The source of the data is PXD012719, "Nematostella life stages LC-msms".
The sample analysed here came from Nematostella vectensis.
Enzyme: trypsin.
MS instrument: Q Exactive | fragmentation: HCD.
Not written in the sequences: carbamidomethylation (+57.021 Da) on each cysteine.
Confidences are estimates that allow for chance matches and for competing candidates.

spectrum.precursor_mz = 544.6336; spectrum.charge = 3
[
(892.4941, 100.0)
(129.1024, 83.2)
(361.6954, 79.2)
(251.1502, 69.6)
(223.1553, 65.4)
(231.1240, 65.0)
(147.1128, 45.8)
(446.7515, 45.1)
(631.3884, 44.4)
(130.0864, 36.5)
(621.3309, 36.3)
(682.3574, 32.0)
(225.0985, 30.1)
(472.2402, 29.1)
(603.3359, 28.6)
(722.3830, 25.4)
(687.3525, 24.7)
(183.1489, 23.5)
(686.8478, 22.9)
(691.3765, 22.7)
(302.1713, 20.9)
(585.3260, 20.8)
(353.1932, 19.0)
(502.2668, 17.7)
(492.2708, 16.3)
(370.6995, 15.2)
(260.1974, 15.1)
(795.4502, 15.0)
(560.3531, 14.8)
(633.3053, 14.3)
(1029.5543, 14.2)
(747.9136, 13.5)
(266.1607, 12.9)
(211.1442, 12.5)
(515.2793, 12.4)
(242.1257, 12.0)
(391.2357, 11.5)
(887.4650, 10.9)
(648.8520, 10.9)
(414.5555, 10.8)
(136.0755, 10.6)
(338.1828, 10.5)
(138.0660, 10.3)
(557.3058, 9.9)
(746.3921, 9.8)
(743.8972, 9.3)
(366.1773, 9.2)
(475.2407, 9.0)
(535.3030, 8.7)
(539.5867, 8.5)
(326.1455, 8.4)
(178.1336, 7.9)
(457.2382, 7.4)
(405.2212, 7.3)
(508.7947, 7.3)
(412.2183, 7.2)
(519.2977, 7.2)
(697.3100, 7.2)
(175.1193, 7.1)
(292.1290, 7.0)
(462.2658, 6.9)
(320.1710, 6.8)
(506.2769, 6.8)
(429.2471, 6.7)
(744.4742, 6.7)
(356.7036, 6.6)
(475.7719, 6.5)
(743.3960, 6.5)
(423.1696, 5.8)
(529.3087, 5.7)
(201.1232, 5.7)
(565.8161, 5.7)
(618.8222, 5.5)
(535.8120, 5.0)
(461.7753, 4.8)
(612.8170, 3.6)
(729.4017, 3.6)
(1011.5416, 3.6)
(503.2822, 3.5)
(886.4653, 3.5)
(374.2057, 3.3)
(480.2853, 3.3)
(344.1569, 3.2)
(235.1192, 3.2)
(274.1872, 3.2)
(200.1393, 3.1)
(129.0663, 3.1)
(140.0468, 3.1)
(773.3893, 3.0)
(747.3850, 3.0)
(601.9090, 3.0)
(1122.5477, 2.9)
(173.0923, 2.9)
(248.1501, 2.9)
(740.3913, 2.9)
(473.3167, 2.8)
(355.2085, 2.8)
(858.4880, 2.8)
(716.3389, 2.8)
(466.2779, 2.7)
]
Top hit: HLSHKHPLYQMLK
Reliability: almost certain, 99%
Formula: C75H118N22O17S
Calculated monoisotopic mass: 1630.8766 Da
Precursor error: +1.5 ppm
Share of listed intensity explained: 72%
Bond coverage: 12 of 12
Order taken from the database: none
Ion assignments: 892.4941 is y7; 129.1024 is y1-18; 361.6954 is b6-18^2; 251.1502 is b2; 223.1553 is a2; 147.1128 is y1; 446.7515 is y7^2; 130.0864 is y1-17; 621.3309 is b10^2; 682.3574 is y5; 225.0985 is internal-SH; 603.3359 is b5; 722.3830 is b6-18; 687.3525 is b11^2 13C; 183.1489 is internal-PL-28; 686.8478 is b11^2; 691.3765 is y11^2; 302.1713 is b5^2; 585.3260 is b5-18; 353.1932 is internal-SHK; 502.2668 is y4-17; 370.6995 is b6^2; 260.1974 is y2; 795.4502 is y6; 633.3053 is internal-PLYQM; 1029.5543 is y8; 747.9136 is y12^2; 266.1607 is internal-HK; 211.1442 is internal-PL; 515.2793 is y8^2; 391.2357 is y3; 136.0755 is immonium Y; 338.1828 is b3; 557.3058 is b9^2; 746.3921 is internal-PLYQML; 743.8972 is b12^2 13C; 475.2407 is b4; 457.2382 is b4-18; 519.2977 is y4; 292.1290 is internal-YQ; 320.1710 is b3-18; 475.7719 is b8^2; 743.3960 is b12^2; 423.1696 is internal-YQM; 201.1232 is internal-LS; 612.8170 is b10-17^2; 374.2057 is y3-17; 235.1192 is internal-HP; 740.3913 is b6; 466.2779 is internal-LSHK